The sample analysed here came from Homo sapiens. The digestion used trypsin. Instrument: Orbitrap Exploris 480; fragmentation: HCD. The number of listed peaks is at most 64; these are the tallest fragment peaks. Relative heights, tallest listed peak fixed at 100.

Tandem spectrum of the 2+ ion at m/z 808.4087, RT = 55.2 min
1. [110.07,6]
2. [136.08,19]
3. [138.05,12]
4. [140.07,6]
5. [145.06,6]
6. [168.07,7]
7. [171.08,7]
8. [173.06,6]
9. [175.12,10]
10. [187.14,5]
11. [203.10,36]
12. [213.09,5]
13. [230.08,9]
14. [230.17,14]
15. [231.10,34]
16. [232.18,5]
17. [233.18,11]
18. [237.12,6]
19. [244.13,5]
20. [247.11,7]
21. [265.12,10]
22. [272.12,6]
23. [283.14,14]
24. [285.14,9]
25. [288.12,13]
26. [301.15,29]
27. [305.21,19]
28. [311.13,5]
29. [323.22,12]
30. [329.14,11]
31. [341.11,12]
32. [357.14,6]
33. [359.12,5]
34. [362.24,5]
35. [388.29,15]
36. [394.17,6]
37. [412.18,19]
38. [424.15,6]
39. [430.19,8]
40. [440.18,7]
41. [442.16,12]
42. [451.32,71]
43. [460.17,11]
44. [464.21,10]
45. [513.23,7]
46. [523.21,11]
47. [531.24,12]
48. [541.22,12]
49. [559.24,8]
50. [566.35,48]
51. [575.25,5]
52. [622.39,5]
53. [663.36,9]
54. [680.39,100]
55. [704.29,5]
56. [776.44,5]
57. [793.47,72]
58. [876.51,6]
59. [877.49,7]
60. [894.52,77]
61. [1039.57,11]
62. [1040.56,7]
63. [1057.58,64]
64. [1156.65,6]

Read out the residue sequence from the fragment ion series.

A precursor at m/z 808.4087 with charge 2+ means a neutral mass of 1614.803 Da.

y ladder (C-terminus first), start = water + proton (19.018):
y1 451.32: +432.30 = K(+304.21)
y2 566.35: +115.03 = D
y3 680.39: +114.04 = N
y4 793.47: +113.08 = L/I
y5 894.52: +101.05 = T
y6 1057.58: +163.06 = Y
y7 1156.65: +99.07 = V
What remains between the final y ion and the whole peptide (MH+)? 459.16 = a gap (residues unknown)

b series, N-terminal end first, starting from the mass of a proton (1.007):
b2 231.10: +230.09 = a gap (could be E + T, or M + V, in either order)
b3 288.12: +57.02 = G
b5 460.17: +172.05 = a gap (could be D + G, in either order)
b6 559.24: +99.07 = V

Reading, N- to C-terminus: {230.09}G{172.05}VYTLNDK[TMTpro] (unresolved stretches are given as masses). Each L may be isoleucine.

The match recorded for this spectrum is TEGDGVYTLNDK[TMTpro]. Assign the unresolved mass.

- TE: calculated 230.090, observed 230.09
- DG: calculated 172.048, observed 172.05
The whole peptide comes to 1614.806 Da, against 1614.803 measured.

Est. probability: 99%
Annotation: y3 (680.39); y5 (894.52); y4 (793.47); y1 (451.32); y6 (1057.58); y2 (566.35); a2 (203.10); b2 (231.10); immonium Y (136.08); cleaved tag (305.21); b3 (288.12); b6-H2O (541.22); b5-H2O (442.16); a6 (531.24); GDGV internal (329.14); y6-H2O (1039.57); b5 (460.17); YT internal (265.12); ND internal (230.08); y3-NH3 (663.36); b6 (559.24); y5-NH3 (877.49); y6-NH3 (1040.56); YT-H2O internal (247.11); y5-H2O (876.51); YT-CO internal (237.12); GD internal (173.06); y7 (1156.65); GD-CO internal (145.06); DGV internal (272.12); b7-H2O (704.29); b2-H2O (213.09); EGDG internal (359.12); y4-NH3 (776.44)